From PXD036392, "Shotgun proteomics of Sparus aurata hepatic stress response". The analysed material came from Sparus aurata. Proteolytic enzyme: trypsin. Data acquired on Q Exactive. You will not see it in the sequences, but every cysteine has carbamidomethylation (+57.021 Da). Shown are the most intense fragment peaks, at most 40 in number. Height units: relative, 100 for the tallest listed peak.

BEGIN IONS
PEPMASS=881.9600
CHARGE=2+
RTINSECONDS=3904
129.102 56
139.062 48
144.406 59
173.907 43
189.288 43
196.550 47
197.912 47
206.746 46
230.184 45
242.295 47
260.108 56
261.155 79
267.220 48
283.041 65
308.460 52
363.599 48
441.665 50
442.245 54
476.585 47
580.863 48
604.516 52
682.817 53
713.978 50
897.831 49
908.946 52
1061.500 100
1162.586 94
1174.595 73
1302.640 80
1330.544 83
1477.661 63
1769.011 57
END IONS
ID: GLRDNFQTEIQTVNK - fairly confident
Modifications: none
Molecular formula: C75H123N23O26
Error: +2.5 ppm
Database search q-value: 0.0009
Protein match: Aspartate--tRNA ligase, cytoplasmic (DARS1, A0A671XKG4)
Location: 346-360
Species: Sparus aurata
Order taken from the database: G1-D4, N5-E9, T12-V13, N14-K15
Assigned peaks:
129.10 y1-H2O
261.16 y2
442.25 b4
1061.50 b9
1174.60 b10
1302.64 b11